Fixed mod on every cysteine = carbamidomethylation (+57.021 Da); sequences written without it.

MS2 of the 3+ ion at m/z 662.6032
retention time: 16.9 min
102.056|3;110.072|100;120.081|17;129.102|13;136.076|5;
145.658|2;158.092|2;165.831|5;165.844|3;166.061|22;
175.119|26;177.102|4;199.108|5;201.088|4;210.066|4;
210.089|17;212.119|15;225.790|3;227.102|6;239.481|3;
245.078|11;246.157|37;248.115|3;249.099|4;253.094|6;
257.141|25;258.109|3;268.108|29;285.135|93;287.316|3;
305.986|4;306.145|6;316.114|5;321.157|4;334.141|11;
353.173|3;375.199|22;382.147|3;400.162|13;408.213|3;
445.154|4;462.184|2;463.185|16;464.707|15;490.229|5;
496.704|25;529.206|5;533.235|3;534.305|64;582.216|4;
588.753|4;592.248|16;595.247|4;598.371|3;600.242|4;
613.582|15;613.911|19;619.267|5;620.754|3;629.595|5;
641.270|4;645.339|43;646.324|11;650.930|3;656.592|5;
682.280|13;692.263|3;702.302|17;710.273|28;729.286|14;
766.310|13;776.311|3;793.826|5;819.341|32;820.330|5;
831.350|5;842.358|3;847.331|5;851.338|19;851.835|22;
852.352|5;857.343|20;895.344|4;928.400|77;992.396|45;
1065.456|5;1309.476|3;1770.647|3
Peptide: FHDEAEQHPEM[+15.9949]EDEAR
Estimated probability: 0.99
Mods: oxidation on M11
Formula: C81H116N24O33S
Monoisotopic mass: 1984.7857 Da
Precursor mass error: +1.0 ppm
Bonds covered: 15 of 15
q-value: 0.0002
From protein: Arginine--tRNA ligase (argS, Q189Q7)
Residues: 198-213
Species: Clostridioides difficile
Measured neutral mass: 1984.788 Da
Peak annotations: 102.056: immonium E, 110.072: immonium H, 120.081: immonium F, 158.092: y1-NH3, 175.119: y1, 199.108: internal PE-CO, 201.088: internal EA, 227.102: internal PE, 245.078: internal DE, 246.157: y2, 253.094: internal HD, 257.141: a2, 258.109: internal EQ, 285.135: b2, 316.114: internal DEA, 375.199: y3, 382.147: b3-H2O, 400.162: b3, 445.154: internal DEAE, 464.707: y8-CH4SO++, 490.229: y4, 496.704: y8++, 529.206: b4, 600.242: b5, 613.582: y15+++, 619.267: y5, 620.754: y10-NH3++, 641.270: prec-CH4SO+++, 702.302: y6-CH4SO, 729.286: b6, 766.310: y6, 793.826: y13++, 819.341: y14-CH4SO++, 831.350: y7-CH4SO, 851.338: y14++, 851.835: y14++ iso1, 857.343: b7, 895.344: y7, 928.400: y8-CH4SO, 992.396: y8, 1065.456: y9-CH4SO

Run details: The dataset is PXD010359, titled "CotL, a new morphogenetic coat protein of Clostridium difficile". Sample origin: Clostridioides difficile 630. The digestion used trypsin. Measured on Q Exactive HF (HCD).